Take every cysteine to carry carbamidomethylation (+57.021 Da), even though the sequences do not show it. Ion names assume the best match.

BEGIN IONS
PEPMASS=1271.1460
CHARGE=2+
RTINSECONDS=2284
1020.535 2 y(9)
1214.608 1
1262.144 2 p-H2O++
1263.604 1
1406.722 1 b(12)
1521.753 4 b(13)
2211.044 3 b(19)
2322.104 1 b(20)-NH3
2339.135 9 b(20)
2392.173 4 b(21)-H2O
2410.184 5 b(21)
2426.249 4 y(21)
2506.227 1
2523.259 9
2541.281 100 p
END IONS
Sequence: DAHKSEVAHRFKDLGEENFKAL
Estimated confidence: probable, 90%
Could also be: none found
Modified residues: none | Error: +0.1 ppm | Matched intensity: 91% | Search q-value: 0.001 | Source protein: Albumin (ALB, P02768) | Location: 25-46

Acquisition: Organism of origin: Homo sapiens. Recorded for this sample: material: jejunum biopsy tissue; extract: peptides, guanidine HCl homogenate, acetonitrile precipitation, HLB solid phase extraction, reduced and alkylated. Enzyme field: none; sample not digested. Instrument for these spectra: Q Exactive.